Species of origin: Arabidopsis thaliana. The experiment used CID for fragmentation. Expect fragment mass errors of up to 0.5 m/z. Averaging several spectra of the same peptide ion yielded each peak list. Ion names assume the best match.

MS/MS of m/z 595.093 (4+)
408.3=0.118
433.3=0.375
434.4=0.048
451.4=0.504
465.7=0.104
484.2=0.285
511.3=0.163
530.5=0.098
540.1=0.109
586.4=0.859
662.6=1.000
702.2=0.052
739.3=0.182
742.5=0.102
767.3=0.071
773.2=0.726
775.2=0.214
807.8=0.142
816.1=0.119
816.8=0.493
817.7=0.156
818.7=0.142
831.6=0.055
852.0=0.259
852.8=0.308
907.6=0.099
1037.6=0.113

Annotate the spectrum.
451.4 = y1; 742.5 = y4; 773.2 = y9 2+; 816.8 = y10 2+; 852.0 = y11 2+; 433.3 = b1; 775.2 = b9 2+; 1037.6 = y7-H2O; 907.6 = y12-H2O 2+

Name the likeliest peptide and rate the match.
(itraq8)-QLEASGK(itraq8)PESFSGK(itraq8) (99%)